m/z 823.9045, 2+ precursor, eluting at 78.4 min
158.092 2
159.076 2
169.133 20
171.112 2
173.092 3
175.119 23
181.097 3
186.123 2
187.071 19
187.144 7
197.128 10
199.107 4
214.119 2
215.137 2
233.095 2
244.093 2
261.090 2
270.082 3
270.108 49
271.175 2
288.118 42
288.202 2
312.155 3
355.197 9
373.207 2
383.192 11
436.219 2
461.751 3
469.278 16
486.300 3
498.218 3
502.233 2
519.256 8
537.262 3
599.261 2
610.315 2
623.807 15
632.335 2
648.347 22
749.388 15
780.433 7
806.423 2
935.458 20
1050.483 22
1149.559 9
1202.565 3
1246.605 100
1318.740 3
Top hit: GETIPVDGETPGTFAR
Certainty: very strong, 99%
Next best: none found
Mods: none | Error: -0.2 ppm | Intensity explained: 82% | Backbone bonds with an ion: 9 of 15 | Observed mass: 1645.794 Da
Marked peaks: y1 +R (175.119) | y6 (648.347) | y7 +T (749.388) | y9 +GE (935.458) | y10 +D (1050.483) | y11 +V (1149.559) | y12 +P (1246.605) | y12++ (623.807) | b2 +GE (187.071) | b3 +T (288.118) | y1-NH3 (158.092) | b3-H2O (270.108) | b4-H2O (383.192) | a2 (159.076) | internal-PV-CO (169.133) | internal-TP-CO (171.112) | internal-TP-H2O (181.097) | internal-TI-CO (187.144) | internal-PV (197.128) | internal-TP (199.107) | internal-TI (215.137) | internal-PVD (312.155) | internal-PVDGE (498.218)

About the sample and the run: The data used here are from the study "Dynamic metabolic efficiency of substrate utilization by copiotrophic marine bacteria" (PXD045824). Species listed for the study: Alteromonas macleodii and Ruegeria pomeroyi DSS-3. Proteins were cut into peptides with trypsin. Source instrument: Orbitrap Fusion.